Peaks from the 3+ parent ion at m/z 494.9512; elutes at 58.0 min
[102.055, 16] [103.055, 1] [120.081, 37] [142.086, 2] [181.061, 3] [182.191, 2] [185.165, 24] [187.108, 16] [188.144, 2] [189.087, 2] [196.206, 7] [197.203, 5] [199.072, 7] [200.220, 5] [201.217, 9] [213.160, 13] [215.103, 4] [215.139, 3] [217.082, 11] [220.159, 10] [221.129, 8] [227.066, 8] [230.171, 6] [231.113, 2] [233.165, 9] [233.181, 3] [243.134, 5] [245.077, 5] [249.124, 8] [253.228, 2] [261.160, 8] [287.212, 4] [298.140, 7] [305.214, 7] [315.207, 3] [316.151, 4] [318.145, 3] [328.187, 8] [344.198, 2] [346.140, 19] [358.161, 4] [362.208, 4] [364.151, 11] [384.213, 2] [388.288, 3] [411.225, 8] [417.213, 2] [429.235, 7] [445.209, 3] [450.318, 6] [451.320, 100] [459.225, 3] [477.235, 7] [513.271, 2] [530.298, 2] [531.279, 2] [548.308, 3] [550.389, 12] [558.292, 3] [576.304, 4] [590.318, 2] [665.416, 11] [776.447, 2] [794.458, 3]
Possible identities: {"LVDTFLEDVK[TMTpro]": "near certain"}
Mods: a TMTpro tag on K10
Calculated mass: 1481.8302 Da
Protein match: Alpha-1-antiproteinase (SERPINA1, P34955)
Protein positions: 148-157
Protein's organism: Bos taurus
Residues whose order the peaks leave open: L1-V2
What each peak is:
y1 451.32
y2 550.39
y3 665.42
y4 794.46
b2 213.16
b3 328.19
b4 429.24
b5 576.30
y4-18 776.45
b4-18 411.23
b5-18 558.29
a2 185.17
a5 548.31
int VD-28 187.11
int DT-28 189.09
int DT-18 199.07
int VD 215.10
int LE-28 215.14
int DT 217.08
int TF-28 221.13
int ED-18 227.07
int TF-18 231.11
int FL-28 233.17
int LE 243.13
int ED 245.08
int TF 249.12
int FL 261.16
int VDT-18 298.14
int VDT 316.15
int TFL-18 344.20
int DTF-18 346.14
int LED 358.16
int TFL 362.21
int DTF 364.15
int DTFL 477.24
E immonium 102.06
F immonium 120.08
tag ion 305.21

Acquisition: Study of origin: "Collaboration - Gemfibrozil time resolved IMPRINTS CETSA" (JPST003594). The sample was taken from Homo sapiens. Conditions of this sample: strain: PC3; fraction: 7. Enzymatic digestion was performed using trypsin. Recorded with HCD fragmentation (instrument: Q Exactive).